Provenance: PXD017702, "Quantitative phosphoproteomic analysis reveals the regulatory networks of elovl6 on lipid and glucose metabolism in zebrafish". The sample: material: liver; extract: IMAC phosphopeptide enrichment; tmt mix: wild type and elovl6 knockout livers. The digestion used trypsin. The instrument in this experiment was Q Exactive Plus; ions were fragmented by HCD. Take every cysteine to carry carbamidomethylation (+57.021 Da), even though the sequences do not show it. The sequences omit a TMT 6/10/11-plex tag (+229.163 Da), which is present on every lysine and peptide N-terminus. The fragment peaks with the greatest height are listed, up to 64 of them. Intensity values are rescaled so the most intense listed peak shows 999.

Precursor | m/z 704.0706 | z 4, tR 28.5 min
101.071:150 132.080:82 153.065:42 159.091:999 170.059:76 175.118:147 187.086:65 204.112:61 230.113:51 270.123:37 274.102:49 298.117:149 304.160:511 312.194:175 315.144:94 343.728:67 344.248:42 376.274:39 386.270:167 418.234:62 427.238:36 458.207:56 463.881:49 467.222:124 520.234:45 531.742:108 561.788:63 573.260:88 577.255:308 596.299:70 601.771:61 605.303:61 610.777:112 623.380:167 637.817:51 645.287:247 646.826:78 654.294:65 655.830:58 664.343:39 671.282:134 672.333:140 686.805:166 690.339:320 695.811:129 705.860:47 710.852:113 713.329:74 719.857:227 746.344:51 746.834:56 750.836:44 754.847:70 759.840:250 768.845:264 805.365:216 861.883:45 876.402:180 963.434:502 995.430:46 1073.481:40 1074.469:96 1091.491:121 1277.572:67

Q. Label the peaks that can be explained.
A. imm. W 159.091; y2 304.160; y9 963.434; y6 690.339; y5 577.255; b12++ 768.845; b12-H2O++ 759.840; b10-H2O++ 645.287; b12-H3PO4++ 719.857; y7 805.365; y8 876.402; b4-H3PO4++ 312.194; b1 386.270; b4-H3PO4 623.380; imm. Q 101.071; y1 175.118; y6-H2O 672.333; b11-H2O++ 695.811; b6++ 467.222; y10 1091.491; b9++ 610.777; b7++ 531.742; y10-NH3 1074.469; int. QW 315.144; b8-H2O++ 573.260; y11 1277.572; b10++ 654.294; b9-H3PO4++ 561.788; b6-H3PO4++ 418.234; b9-H2O++ 601.771; b10-H3PO4++ 605.303; b11-H3PO4++ 655.830; int. TQ 230.113; int. SAD 274.102; b13++ 861.883; y4 520.234; y10-H2O 1073.481

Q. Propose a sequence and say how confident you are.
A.
* RPAS[Phospho]PDETGSTQWQSADLGTDER (prob. 99%)

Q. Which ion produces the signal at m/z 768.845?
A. mz=768.845; ion=b12++; description=the first 12 residues (RPASPDETGSTQ), charge 2+

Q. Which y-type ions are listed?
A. y1, y2, y4, y5, y6, y7, y8, y9, y10 and y11.

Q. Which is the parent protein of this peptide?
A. Small acidic protein (smap, Q7ZVC9), residues 13 to 35.